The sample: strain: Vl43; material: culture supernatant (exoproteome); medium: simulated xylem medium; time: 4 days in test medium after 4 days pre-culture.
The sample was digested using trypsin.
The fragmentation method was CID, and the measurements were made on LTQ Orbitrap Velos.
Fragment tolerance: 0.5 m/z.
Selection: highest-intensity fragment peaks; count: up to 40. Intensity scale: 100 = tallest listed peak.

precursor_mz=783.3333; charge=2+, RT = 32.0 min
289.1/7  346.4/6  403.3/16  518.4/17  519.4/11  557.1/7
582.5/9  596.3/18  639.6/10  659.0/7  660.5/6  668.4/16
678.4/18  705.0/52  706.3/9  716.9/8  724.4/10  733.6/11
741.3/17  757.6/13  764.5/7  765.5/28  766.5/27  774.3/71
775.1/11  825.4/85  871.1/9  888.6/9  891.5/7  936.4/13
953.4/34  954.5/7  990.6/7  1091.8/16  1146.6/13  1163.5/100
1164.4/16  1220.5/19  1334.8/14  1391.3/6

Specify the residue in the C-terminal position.
Residue: arginine (R).

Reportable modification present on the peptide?
Yes, report carbamidomethylation on C1 and carbamidomethylation on C9.

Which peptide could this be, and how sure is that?
C(cam)AGNPLQFC(cam)GDGNR (prob. 99%)

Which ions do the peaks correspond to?
346.4 y3 | 403.3 b4 | 518.4 y5 | 582.5 y10(2+) | 596.3 b6-17 | 639.6 y11(2+) | 659.0 y12-18(2+) | 660.5 y6-18 | 678.4 y6 | 724.4 b7-17 | 741.3 b7 | 774.3 p-18(2+) | 825.4 y7 | 888.6 b8 | 936.4 y8-17 | 953.4 y8 | 954.5 y8 M+1 | 1146.6 y10-17 | 1163.5 y10 | 1164.4 y10 M+1 | 1220.5 b11 | 1334.8 y12

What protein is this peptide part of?
WSC domain-containing protein (BN1723_006962, A0A0G4NIK1), residues 579 to 592 (shared; other genes: 4).

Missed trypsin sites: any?
Zero.